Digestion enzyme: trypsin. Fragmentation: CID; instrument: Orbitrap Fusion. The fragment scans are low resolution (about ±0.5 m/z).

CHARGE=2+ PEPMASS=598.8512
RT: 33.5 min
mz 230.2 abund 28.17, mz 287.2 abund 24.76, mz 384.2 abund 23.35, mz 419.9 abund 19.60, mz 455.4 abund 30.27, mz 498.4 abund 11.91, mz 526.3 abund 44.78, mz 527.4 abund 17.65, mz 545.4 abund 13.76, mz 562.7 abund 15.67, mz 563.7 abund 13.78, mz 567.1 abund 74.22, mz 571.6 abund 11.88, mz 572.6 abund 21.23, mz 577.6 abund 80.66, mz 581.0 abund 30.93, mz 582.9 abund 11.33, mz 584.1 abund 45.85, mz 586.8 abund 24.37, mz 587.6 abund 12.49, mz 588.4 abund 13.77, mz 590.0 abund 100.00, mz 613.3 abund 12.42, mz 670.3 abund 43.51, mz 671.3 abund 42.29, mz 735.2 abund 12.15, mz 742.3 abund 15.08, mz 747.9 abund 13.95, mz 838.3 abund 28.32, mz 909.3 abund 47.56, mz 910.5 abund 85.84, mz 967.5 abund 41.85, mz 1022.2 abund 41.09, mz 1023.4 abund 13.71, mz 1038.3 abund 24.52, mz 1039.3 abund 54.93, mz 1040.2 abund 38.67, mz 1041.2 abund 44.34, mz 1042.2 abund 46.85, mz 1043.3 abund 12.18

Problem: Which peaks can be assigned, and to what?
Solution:
m/z 584.1: y6
m/z 742.3: y8 +AS
m/z 910.5: y10 +PA
m/z 287.2: b1 +[+229.1629]-G
m/z 384.2: b2 +P
m/z 455.4: b3 +A
m/z 526.3: b4 +A
m/z 613.3: b5 +S
m/z 670.3: b6 +G
m/z 838.3: b8 +PA
m/z 909.3: b9 +A
m/z 498.4: a4
m/z 590.0: precursor-H2O++

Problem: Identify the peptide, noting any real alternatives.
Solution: [+229.1629]-GPAASGPAAIR
Estimated confidence: 99%

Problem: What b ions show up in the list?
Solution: b1, b2, b3, b4, b5, b6, b8 and b9.

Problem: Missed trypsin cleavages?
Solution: Zero missed sites.

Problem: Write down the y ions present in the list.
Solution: y6, y8 and y10.

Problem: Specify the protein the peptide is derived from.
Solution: Spermidine synthase (SRM, P19623), residues 7 to 17.